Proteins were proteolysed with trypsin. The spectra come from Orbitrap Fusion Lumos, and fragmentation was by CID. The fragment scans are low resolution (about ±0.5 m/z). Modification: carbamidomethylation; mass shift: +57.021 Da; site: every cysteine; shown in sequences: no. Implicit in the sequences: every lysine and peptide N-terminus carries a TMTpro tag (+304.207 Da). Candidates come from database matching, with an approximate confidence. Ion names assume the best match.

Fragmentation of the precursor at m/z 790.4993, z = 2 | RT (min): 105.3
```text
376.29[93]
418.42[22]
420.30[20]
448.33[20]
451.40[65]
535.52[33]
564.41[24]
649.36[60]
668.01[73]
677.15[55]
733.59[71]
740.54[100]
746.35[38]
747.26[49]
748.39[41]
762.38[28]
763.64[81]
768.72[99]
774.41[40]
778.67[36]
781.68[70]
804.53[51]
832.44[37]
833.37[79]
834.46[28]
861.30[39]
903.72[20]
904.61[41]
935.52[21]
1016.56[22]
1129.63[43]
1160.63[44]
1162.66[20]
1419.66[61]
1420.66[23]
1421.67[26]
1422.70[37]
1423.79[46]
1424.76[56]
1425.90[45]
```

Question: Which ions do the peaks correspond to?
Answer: 451.40: y1 +K; 564.41: y2 +L; 935.52: y5 +EEL; 1162.66: y7 +NI; 418.42: b1 +L; 774.41: b4 +NIE; 903.72: b5 +E; 1016.56: b6 +L; 1129.63: b7 +L; 781.68: parent-H2O++

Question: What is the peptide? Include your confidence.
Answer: LNIEELLK (85%) or LQVEELLK (15%)
The evidence is split between these peptides.

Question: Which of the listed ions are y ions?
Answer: y1, y2, y5 and y7.

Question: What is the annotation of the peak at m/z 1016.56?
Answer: m/z 1016.56 is labelled b6, which refers to the first 6 residues (LNIEEL), charge 1+.

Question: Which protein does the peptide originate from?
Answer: Protein ELYS (AHCTF1, Q8WYP5), residues 903 to 910.